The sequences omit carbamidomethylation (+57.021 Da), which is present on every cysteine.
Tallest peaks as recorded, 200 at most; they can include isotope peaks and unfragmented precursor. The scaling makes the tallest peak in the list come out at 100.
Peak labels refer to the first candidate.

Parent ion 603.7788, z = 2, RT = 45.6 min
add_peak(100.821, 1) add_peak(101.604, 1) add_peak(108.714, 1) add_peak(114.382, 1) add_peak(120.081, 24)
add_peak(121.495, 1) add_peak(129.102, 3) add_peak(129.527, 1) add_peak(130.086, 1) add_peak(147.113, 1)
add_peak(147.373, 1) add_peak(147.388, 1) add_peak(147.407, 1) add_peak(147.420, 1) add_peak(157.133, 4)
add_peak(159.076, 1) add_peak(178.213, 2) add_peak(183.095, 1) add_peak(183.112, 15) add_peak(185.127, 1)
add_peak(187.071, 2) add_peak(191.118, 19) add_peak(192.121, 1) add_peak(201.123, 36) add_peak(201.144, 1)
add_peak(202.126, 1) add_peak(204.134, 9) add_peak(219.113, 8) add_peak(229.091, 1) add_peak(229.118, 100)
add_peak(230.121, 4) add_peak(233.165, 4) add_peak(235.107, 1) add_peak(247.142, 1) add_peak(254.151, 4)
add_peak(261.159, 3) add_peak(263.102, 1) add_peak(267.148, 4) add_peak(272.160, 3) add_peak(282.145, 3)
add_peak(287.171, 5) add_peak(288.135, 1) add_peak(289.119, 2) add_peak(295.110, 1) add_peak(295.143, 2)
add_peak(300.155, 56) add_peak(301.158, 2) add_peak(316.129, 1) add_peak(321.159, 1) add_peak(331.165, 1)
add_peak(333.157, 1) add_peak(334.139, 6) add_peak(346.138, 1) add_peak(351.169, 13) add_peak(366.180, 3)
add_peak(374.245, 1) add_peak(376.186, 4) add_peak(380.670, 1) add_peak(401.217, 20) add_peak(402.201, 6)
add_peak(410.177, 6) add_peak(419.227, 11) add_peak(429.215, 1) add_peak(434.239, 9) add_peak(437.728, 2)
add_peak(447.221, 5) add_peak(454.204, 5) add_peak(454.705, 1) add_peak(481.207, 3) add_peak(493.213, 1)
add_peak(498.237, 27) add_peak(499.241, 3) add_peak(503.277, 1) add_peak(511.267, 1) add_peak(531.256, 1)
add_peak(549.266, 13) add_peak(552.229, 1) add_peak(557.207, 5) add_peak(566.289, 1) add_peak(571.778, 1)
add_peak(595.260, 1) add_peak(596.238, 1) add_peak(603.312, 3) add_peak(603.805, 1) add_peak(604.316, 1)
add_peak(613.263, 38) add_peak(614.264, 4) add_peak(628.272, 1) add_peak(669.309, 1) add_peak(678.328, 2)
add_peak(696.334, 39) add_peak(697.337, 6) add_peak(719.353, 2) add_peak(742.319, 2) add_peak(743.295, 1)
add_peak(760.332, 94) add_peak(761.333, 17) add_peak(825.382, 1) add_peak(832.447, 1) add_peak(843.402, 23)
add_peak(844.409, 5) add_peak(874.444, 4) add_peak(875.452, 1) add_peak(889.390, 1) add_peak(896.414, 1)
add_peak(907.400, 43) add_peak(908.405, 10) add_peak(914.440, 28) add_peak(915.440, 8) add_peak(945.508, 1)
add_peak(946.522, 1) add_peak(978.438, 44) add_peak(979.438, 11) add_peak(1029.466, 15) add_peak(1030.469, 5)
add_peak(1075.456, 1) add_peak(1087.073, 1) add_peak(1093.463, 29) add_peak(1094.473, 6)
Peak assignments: y1+ +K at 147.113, y2+ +G at 204.134, y3+ +M[+15.9949] at 351.169, y4+ +F at 498.237, y5+ +D at 613.263, y6+ +F at 760.332, y6++ at 380.670, y7+ +F at 907.400, y7++ at 454.204, y8+ +A at 978.438, y9+ +D at 1093.463, b2+ +LD at 229.118, b3+ +A at 300.155, b4+ +F at 447.221, y1-H2O+ at 129.102, y1-NH3+ at 130.086, y3-CH4SO+ at 287.171, y3-H2O+ at 333.157, y3-NH3+ at 334.139, y4-CH4SO+ at 434.239, y4-NH3+ at 481.207, y5-CH4SO+ at 549.266, y5-NH3+ at 596.238, y6-CH4SO+ at 696.334, y6-H2O+ at 742.319, y7-CH4SO+ at 843.402, y7-H2O+ at 889.390, y8-CH4SO+ at 914.440, y9-CH4SO+ at 1029.466, y9-H2O+ at 1075.456, b3-H2O+ at 282.145, b4-H2O+ at 429.215, a2+ at 201.123, a3+ at 272.160, a4+ at 419.227, parent-CH4SO++ at 571.778, parent-NH3++ at 595.260, DA-CO internal at 159.076, DA internal at 187.071, AF-CO internal at 191.118, AF internal at 219.113, FD-CO internal at 235.107, FD internal at 263.102, FF-CO internal at 267.148, FM[+15.9949] internal at 295.110, FF internal at 295.143, AFF internal at 366.180, FFD internal at 410.177, FDFM[+15.9949] internal at 557.207, immonium F at 120.081, AF-CO internal 13C at 192.121, a2+ 13C at 202.126, b2+ 13C at 230.121, b3+ 13C at 301.158, y7++ 13C at 454.705, y4+ 13C at 499.241, y5+ 13C at 614.264, y6-CH4SO+ 13C at 697.337, y6+ 13C at 761.333, y7-CH4SO+ 13C at 844.409, y7+ 13C at 908.405, y8-CH4SO+ 13C at 915.440, y8+ 13C at 979.438, y9-CH4SO+ 13C at 1030.469, y9+ 13C at 1094.473
Proposed sequence: LDAFFDFM[+15.9949]GK
Confidence: secure
Other candidates: none in contention
Elemental formula: C57H79N11O16S
Calculated mass: 1205.5427 Da
Precursor error: +0.3 ppm
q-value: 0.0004
Neutral mass: 1205.543 Da

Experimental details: Experimental condition: run type: standard; material: synthetic tryptic peptide pool. Precursors were fragmented using HCD; instrument: Orbitrap Fusion ETD. Sample: chemically synthesised peptides.